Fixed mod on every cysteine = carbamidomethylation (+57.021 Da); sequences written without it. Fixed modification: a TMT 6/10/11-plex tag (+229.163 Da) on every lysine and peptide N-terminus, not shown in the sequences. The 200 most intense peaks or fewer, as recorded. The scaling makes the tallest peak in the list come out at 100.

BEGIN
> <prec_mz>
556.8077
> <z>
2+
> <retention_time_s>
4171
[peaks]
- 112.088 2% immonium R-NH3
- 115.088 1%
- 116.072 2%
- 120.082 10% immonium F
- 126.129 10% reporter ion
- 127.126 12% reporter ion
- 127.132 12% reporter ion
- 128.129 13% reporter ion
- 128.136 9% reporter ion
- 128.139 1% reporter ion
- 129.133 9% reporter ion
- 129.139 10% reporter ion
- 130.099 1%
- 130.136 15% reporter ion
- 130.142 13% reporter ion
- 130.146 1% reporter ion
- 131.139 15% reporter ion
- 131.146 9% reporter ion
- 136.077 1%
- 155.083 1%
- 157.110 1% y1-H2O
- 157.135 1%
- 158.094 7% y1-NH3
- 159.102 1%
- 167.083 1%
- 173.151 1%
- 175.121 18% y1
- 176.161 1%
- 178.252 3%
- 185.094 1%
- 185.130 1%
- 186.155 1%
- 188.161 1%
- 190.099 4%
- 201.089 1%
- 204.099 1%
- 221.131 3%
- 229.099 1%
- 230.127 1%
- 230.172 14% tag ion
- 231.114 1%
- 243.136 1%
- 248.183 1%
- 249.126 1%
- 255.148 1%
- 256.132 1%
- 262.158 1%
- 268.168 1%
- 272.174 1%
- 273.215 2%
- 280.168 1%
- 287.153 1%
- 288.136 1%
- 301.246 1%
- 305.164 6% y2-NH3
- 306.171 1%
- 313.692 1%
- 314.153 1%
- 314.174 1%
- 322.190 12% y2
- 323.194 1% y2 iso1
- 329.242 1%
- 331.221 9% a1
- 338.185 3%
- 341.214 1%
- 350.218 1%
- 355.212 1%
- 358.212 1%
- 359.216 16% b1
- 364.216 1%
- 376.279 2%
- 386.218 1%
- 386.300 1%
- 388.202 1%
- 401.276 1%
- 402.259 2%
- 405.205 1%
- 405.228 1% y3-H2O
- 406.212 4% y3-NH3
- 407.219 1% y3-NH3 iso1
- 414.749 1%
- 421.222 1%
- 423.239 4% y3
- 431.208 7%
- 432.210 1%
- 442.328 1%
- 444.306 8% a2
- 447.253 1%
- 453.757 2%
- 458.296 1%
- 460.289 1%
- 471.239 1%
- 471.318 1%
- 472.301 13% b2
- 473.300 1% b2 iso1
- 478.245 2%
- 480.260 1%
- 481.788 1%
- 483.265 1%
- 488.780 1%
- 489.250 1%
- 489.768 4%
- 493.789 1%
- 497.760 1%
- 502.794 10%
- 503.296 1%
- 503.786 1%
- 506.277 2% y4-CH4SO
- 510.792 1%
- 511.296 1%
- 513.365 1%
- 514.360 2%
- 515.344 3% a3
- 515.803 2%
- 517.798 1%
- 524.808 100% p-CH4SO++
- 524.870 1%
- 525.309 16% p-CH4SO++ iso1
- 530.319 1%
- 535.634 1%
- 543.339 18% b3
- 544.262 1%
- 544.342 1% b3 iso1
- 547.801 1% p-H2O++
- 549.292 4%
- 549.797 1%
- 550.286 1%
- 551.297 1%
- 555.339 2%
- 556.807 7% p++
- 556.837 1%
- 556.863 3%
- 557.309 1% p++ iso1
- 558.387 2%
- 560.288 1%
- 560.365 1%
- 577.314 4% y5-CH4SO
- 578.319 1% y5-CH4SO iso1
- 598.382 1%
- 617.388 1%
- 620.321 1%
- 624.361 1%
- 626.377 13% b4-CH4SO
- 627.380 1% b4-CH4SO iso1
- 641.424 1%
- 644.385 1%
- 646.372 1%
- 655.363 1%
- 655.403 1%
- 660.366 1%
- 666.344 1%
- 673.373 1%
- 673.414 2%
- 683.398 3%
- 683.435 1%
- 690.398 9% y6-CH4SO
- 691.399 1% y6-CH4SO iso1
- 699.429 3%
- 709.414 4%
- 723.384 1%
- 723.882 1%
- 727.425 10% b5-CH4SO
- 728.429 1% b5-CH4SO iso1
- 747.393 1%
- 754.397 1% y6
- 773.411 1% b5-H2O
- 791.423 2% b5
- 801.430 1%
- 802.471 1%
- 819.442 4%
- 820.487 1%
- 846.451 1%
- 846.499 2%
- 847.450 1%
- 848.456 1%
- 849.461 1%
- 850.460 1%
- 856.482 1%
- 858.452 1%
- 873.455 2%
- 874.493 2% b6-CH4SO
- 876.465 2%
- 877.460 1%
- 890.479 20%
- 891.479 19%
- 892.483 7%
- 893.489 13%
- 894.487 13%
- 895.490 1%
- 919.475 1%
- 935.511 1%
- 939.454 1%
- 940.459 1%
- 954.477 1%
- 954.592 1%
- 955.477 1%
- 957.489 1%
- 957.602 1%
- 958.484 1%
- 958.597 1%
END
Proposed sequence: ELAM(ox)TFR
Reliability: 0.99
Matched intensity: 66%
Bond coverage: 6 of 6
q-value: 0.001
Source protein: DEAD/DEAH box helicase domain protein (Dhaf_0631, B8FV51)
Neutral mass: 1111.601 Da
Order taken from the database: none

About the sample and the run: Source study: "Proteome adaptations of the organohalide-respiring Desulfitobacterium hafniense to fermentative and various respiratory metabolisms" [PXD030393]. Sample source (organism): Desulfitobacterium hafniense DCB-2. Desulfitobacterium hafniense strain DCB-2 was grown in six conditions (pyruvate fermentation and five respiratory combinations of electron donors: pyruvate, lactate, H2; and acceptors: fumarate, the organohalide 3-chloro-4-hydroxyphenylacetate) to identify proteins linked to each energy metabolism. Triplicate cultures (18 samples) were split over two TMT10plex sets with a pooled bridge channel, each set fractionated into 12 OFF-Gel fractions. Conditions of this sample: strain: DCB-2; material: cells; extract: OFF-Gel peptide fraction; fraction: 06. Digest: trypsin. Data were collected with HCD fragmentation on Orbitrap Fusion Lumos.